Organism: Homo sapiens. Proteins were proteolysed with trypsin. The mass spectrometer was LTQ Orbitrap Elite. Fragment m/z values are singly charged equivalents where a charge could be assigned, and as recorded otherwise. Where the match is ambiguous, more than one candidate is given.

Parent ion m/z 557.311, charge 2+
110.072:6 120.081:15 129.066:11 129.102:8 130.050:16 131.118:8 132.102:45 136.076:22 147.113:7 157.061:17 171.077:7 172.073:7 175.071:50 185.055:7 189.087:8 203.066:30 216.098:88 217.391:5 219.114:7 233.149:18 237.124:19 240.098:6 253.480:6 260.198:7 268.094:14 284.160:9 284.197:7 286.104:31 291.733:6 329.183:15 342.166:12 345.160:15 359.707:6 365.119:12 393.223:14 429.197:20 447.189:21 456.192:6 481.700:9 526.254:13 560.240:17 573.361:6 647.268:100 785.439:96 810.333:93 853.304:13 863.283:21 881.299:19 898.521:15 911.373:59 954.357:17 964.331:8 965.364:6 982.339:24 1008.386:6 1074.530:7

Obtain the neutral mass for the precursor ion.
Neutral mass: 1112.607 Da; formula: (m/z − 1.00728) × 2.

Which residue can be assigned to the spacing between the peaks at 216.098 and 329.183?
Observed difference: 113.085. Matching residue: leucine or isoleucine (L/I). Residue mass: 113.084.

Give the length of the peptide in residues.
The peptide is 10 residues long.

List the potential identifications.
{"TNLPDAEILK": 0.99}

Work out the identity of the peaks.
147.113 [y1]; 260.198 [y2]; 573.361 [y5]; 785.439 [y7]; 393.223 [y7^2]; 898.521 [y8]; 216.098 [b2]; 329.183 [b3]; 129.102 [y1-H2O]; 429.197 [internal DAEI]; 526.254 [internal PDAEI]